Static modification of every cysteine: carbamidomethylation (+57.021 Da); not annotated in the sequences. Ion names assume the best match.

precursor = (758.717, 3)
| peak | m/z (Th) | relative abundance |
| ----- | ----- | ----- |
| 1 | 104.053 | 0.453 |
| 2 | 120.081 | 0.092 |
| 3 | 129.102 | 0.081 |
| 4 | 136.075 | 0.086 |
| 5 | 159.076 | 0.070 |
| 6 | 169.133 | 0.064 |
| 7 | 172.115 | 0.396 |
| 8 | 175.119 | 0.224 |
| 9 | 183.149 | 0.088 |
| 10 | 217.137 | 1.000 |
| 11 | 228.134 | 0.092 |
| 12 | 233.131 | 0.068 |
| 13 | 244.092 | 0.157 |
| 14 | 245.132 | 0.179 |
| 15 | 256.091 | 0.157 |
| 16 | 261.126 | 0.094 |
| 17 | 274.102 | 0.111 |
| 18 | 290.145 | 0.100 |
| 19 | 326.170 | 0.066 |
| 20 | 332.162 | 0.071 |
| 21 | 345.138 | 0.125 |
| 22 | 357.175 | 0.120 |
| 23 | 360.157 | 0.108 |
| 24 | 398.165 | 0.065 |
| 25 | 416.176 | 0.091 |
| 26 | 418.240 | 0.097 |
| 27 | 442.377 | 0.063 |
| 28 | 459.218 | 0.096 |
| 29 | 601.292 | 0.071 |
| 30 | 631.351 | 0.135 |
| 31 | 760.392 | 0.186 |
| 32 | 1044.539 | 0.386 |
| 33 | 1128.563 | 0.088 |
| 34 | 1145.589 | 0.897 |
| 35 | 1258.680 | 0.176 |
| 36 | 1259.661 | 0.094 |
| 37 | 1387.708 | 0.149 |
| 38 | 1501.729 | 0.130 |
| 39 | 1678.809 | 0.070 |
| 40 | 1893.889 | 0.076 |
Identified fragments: {"175.119": "y1+ +R", "290.145": "y2+ +D", "418.240": "y3+ +K", "631.351": "y5+ +NV", "760.392": "y6+ +E", "1044.539": "y9+ +GNI", "1145.589": "y10+ +T", "1258.680": "y11+ +I", "1387.708": "y12+ +Q[+0.9840]", "245.132": "b2+ +ML", "360.157": "b3+ +D", "1128.563": "y10-NH3+", "217.137": "a2+", "332.162": "a3+", "159.076": "int(SA)", "228.134": "int(LN)", "244.092": "int(NQ[+0.9840])", "256.091": "int(DSA-H2O)", "274.102": "int(DSA)", "345.138": "int(DSAA)", "357.175": "int(LNQ[+0.9840])", "104.053": "Imm-M"}
Best candidate: MLDSAAALNQ[+0.9840]ITGNIENVKDR [50%] / MLDSAAALN[+0.9840]QITGNIENVKDR [45%]
The fragments leave the site open.
Protein: Methyl-accepting transducer domain-containing protein (HMPREF9195_01972, A0AA87NPC6); Location: 378-398

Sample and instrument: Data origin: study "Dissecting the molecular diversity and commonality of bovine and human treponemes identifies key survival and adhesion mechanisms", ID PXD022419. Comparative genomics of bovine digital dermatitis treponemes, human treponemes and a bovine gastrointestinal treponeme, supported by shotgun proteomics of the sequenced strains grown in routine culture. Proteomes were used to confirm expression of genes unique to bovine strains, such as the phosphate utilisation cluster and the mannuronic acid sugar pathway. Conditions of this sample: material: cell pellet. Proteolytic enzyme: trypsin. MS/MS acquired on Q Exactive.